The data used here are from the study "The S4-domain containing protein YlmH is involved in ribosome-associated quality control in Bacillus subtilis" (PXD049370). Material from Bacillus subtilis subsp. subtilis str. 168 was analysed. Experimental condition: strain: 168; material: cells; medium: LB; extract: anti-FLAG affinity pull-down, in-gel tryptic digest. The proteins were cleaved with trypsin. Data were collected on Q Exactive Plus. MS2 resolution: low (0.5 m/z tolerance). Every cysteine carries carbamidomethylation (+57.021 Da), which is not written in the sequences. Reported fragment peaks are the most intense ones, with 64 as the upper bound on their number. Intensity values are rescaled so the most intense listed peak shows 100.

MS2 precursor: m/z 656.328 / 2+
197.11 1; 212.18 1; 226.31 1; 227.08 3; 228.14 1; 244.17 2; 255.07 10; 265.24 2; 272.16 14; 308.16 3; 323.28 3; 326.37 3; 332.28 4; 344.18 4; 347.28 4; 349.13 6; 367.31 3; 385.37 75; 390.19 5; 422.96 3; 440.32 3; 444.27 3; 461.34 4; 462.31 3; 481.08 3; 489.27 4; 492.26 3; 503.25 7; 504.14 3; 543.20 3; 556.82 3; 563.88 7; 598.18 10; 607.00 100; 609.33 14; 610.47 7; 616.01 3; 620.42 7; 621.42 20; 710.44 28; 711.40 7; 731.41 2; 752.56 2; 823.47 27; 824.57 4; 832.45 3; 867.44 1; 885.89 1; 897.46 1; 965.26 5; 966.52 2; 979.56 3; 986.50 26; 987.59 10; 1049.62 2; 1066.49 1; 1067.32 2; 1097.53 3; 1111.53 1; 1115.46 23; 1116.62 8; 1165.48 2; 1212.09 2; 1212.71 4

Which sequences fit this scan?
  VPEYLTFDAEK - confident, 99%

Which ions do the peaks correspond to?
347.28 [y3] | 609.33 [y5] | 710.44 [y6] | 823.47 [y7] | 986.50 [y8] | 1115.46 [y9] | 1212.71 [y10] | 607.00 [y10(2+)] | 197.11 [b2] | 489.27 [b4] | 1165.48 [b10] | 444.27 [y4-H2O] | 1097.53 [y9-H2O] | 308.16 [b3-H2O] | 832.45 [b7-H2O] | 461.34 [a4] | 610.47 [y5 M+1] | 711.40 [y6 M+1] | 824.57 [y7 M+1] | 987.59 [y8 M+1] | 1116.62 [y9 M+1]

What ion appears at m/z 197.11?
At m/z 197.11 the ion is b2, which denotes the first 2 residues (VP), charge 1+.

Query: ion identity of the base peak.
The peak at m/z 607.00 is assigned to y10(2+), which represents the last 10 residues (PEYLTFDAEK), charge 2+.

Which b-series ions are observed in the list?
b2, b4 and b10.